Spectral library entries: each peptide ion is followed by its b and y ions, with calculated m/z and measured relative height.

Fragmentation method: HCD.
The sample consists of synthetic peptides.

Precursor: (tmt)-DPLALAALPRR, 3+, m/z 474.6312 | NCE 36
175.119;51 (y1)
214.640;13 (y3 2+)
271.182;7 (y4 2+)
306.701;8 (y5 2+)
331.220;1 (y2)
342.219;14 (y6 2+)
345.197;49 (b1)
398.761;10 (y7 2+)
428.273;36 (y3)
434.280;6 (y8 2+)
442.250;26 (b2)
490.822;2 (y9 2+)
539.348;64 (y10 2+)
541.357;8 (y4)
555.334;40 (b3)
612.394;16 (y5)
624.387;8 (b10 2+)
626.371;100 (b4)
683.431;18 (y6)
739.455;26 (b5)
796.515;6 (y7)
810.492;14 (b6)
867.552;5 (y8)
881.529;13 (b7)
980.636;1 (y9)
994.613;2 (b8)

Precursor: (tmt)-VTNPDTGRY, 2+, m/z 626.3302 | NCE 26
182.081;2 (y1)
329.239;13 (b1)
395.204;1 (y3)
430.286;4 (b2)
496.251;100 (y4)
535.793;20 (b8 2+)
544.329;16 (b3)
708.331;8 (y6)
756.409;100 (b5)
822.374;4 (y7)
857.457;4 (b6)
914.478;3 (b7)
923.422;18 (y8)

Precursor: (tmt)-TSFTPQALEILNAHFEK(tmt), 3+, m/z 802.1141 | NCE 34
331.218;9 (b1)
376.276;34 (y1)
395.226;58 (y4 2+)
418.250;5 (b2)
430.745;16 (y5 2+)
487.766;18 (y6 2+)
505.318;53 (y2)
544.309;26 (y7 2+)
565.318;13 (b3)
600.851;16 (y8 2+)
652.387;96 (y3)
665.372;10 (y9 2+)
666.366;100 (b4)
721.914;4 (y10 2+)
789.446;73 (y4)
860.483;32 (y5)
869.988;11 (y13 2+)
876.978;15 (b14 2+)
891.477;26 (b6)
950.512;7 (b15 2+)
962.514;52 (b7)
974.526;54 (y6)
1015.033;4 (b16 2+)
1075.599;14 (b8)
1087.610;33 (y7)
1200.694;10 (y8)
1204.641;44 (b9)
1317.725;14 (b10)
1329.736;10 (y9)
1430.809;5 (b11)
1544.852;4 (b12)
1615.889;6 (b13)

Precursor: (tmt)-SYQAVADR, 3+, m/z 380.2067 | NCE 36
175.119;73 (y1)
290.146;4 (y2)
361.183;40 (y3)
460.251;36 (y4)
480.266;100 (b2)
531.289;37 (y5)
608.324;12 (b3)
659.347;6 (y6)

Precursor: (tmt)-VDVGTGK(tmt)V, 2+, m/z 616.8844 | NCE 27
329.239;51 (b1)
444.266;100 (b2)
475.344;4 (y2)
532.366;13 (y3)
543.334;40 (b3)
558.345;44 (b7 2+)
600.355;10 (b4)
633.413;13 (y4)
690.435;44 (y5)
701.403;9 (b5)
758.425;4 (b6)
789.503;69 (y6)
904.530;35 (y7)

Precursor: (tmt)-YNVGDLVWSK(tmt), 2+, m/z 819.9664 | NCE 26
376.276;20 (y1)
393.234;33 (b1)
463.308;40 (y2)
507.276;27 (b2)
606.345;40 (b3)
649.387;60 (y3)
663.366;13 (b4)
748.456;20 (y4)
778.393;100 (b5)
861.540;87 (y5)
891.477;27 (b6)
976.567;7 (y6)
990.546;47 (b7)
1033.588;47 (y7)
1132.656;13 (y8)
1176.625;20 (b8)
1246.699;33 (y9)

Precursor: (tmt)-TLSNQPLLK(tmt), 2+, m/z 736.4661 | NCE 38
331.218;59 (b1)
376.276;73 (y1)
444.302;34 (b2)
489.360;39 (y2)
531.334;26 (b3)
602.444;9 (y3)
645.377;35 (b4)
699.497;100 (y4)
773.435;62 (b5)
827.555;6 (y5)
870.488;5 (b6)
941.598;7 (y6)
983.572;14 (b7)
1028.630;13 (y7)
1096.656;10 (b8)
1141.714;7 (y8)

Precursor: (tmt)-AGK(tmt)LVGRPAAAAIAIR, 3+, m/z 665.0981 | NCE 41
175.119;100 (y1)
288.203;6 (y2)
301.207;12 (b1)
358.247;5 (b3 2+)
414.789;15 (b4 2+)
464.323;13 (b5 2+)
492.834;5 (b6 2+)
533.828;2 (y11 2+)
543.361;4 (y5)
570.885;12 (b7 2+)
583.362;3 (y12 2+)
614.398;5 (y6)
639.904;3 (y13 2+)
685.436;6 (y7)
690.448;5 (b10 2+)
715.487;3 (b3)
725.967;20 (b11 2+)
756.473;5 (y8)
761.485;45 (b12 2+)
818.027;26 (b13 2+)
818.533;20 (y14 2+)
828.571;5 (b4)
847.044;4 (y15 2+)
853.525;67 (y9)
910.088;29 (b15 2+)

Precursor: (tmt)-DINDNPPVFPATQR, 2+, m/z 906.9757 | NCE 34
175.119;16 (y1)
345.197;44 (b1)
404.225;4 (y3)
458.281;16 (b2)
572.315;36 (y5)
687.351;100 (b4)
719.383;16 (y6)
801.394;64 (b5)
898.447;60 (b6)
915.505;20 (y8)
1012.557;60 (y9)
1094.568;12 (b8)
1126.600;44 (y10)
1241.627;16 (y11)
1355.670;12 (y12)
1468.754;8 (y13)